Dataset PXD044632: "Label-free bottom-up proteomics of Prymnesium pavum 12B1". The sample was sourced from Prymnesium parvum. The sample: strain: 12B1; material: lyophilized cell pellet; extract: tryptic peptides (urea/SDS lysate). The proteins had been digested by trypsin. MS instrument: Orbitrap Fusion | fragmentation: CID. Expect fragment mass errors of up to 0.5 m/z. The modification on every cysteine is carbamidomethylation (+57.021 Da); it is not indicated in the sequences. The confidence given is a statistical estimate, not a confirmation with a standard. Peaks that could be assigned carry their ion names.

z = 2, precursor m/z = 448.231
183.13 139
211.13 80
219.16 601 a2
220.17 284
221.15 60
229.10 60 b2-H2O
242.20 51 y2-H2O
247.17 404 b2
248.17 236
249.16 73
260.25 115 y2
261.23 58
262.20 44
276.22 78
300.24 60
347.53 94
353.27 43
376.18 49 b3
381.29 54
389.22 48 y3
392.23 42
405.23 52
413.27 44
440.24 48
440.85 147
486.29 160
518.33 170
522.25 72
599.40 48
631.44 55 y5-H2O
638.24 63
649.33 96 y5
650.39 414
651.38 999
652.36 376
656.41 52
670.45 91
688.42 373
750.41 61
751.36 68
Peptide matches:
1. FVEMEIK [0.95]
Formula: C41H66N8O12S
Calculated monoisotopic mass: 894.4521 Da
Explained intensity: 24%
Cleavages seen: 4 of 6
Source protein: Uncharacterized protein (AB1Y20_013992, A0AB34IHB8)
Residues: 109-115
Species: Prymnesium parvum